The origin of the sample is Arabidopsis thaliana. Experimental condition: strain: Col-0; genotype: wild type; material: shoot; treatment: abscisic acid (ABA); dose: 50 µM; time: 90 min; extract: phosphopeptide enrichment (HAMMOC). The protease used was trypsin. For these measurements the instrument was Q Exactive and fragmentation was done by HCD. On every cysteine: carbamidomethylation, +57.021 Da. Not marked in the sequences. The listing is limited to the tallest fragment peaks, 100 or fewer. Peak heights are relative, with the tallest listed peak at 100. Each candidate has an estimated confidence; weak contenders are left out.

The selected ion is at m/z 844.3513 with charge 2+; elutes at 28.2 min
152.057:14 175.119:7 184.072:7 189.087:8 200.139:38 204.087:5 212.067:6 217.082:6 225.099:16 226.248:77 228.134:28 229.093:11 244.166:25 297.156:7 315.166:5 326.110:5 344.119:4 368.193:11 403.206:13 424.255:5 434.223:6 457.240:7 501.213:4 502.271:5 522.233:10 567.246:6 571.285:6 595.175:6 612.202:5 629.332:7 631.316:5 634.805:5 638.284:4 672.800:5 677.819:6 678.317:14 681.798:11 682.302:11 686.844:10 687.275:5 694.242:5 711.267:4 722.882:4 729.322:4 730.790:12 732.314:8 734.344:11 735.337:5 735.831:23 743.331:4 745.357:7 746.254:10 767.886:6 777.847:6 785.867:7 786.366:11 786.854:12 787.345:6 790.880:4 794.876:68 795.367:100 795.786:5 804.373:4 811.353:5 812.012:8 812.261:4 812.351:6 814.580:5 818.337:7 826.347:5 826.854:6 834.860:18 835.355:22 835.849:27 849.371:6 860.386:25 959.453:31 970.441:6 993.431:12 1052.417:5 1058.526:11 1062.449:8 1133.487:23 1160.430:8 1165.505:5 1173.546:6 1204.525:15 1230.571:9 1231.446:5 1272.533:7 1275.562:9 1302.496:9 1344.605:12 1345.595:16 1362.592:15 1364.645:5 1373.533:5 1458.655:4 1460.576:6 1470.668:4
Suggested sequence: NLSAAAS[+79.9663]GSDYHTGEK - highly likely, 90%; NLSAAASGS[+79.9663]DYHTGEK - less likely, 10%
Calculated monoisotopic mass: 1686.6887 Da | Mass error: -0.4 ppm | Observed mass: 1686.688 Da | Residues whose order the peaks leave open: G8-S9, T13-K16
Fragment annotation, taking the likeliest candidate: 434.223 -> y4; 571.285 -> y5; 734.344 -> y6; 849.371 -> y7; 993.431 -> y9; 1160.430 -> y10; 1231.446 -> y11; 1302.496 -> y12; 1373.533 -> y13; 687.275 -> y13++; 1460.576 -> y14; 730.790 -> y14++; 787.345 -> y15++; 228.134 -> b2; 315.166 -> b3; 457.240 -> b5; 1062.449 -> y10-H3PO4; 1133.487 -> y11-H3PO4; 567.246 -> y11-H3PO4++; 1204.525 -> y12-H3PO4; 1275.562 -> y13-H3PO4; 638.284 -> y13-H3PO4++; 1362.592 -> y14-H3PO4; 681.798 -> y14-H3PO4++; 297.156 -> b3-H2O; 368.193 -> b4-H2O; 200.139 -> a2; 795.367 -> p-H3PO4++; 835.355 -> p-H2O++; 835.849 -> p-NH3++; 682.302 -> y14-H3PO4++ M+1